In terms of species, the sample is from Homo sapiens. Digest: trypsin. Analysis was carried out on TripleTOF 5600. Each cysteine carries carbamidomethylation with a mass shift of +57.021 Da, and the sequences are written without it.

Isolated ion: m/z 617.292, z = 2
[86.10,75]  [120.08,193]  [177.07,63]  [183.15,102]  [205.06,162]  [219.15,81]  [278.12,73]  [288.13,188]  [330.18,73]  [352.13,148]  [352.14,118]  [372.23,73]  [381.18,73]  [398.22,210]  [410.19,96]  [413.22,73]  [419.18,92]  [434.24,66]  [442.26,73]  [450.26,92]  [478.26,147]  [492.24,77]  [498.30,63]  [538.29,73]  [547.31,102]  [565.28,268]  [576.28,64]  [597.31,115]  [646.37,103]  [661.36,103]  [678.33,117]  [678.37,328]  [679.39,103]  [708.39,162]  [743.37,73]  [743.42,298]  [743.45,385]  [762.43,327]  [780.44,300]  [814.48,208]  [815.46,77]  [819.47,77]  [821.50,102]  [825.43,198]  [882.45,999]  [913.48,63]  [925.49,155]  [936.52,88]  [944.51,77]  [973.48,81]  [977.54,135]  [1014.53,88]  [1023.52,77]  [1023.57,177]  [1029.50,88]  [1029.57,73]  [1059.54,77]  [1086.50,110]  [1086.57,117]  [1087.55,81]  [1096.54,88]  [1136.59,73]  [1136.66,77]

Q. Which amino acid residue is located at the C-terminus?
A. Arginine, i.e. R.

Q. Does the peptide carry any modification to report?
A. Yes, modified as follows: oxidation on M1.

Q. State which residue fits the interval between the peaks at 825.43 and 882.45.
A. They sit 57.02 apart, and that matches glycine (G) (residue mass 57.02).

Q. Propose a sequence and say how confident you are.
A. M[Oxidation]GFGFLSMTAR
Assignment confidence: high

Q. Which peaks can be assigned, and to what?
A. 565.28 (y(5)) | 678.37 (y(6)) | 825.43 (y(7)) | 413.22 (y(7)^2) | 882.45 (y(8)) | 1086.57 (y(10)) | 205.06 (b(2)) | 352.13 (b(3)) | 330.18 (y(3)-17) | 288.13 (b(3)-64) | 177.07 (a(2)) | 86.10 (immonium L/I) | 120.08 (immonium F)

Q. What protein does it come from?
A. Protein lin-28 homolog A (LIN28A, Q9H9Z2), residues 51 to 61.

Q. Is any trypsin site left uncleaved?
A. None present.

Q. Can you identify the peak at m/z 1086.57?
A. The ion observed at m/z 1086.57 is y(10). It represents the last 10 residues (GFGFLSMTAR), charge 1+.